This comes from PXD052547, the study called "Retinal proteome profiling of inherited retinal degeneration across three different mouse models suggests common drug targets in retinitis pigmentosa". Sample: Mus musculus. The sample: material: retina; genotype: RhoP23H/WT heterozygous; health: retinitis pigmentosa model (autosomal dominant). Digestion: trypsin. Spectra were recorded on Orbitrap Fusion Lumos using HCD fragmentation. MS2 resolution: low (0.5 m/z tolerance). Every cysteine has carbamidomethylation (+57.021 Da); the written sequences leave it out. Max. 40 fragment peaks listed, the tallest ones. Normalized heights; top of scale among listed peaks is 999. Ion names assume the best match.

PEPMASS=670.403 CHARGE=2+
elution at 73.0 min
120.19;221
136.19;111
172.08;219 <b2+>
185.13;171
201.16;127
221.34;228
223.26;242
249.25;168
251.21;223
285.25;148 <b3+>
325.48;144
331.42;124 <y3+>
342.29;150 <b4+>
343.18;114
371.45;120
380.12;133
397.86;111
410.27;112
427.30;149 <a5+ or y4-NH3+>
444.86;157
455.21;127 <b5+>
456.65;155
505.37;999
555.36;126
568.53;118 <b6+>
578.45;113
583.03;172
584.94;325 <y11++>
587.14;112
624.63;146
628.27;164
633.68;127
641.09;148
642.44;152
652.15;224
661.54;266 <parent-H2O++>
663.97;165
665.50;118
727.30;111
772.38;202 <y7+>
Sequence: GNLGLLEQAIALK
Match probability: 99%
Calculated monoisotopic mass: 1338.7871 Da
Intensity explained: 25%
Cleavages seen: 6 of 12
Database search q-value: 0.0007
Protein match: Myelin transcription factor 1 (Myt1, Q8CFC2)
Location: 378-390
Taxon: Mus musculus
Measured neutral mass: 1338.791 Da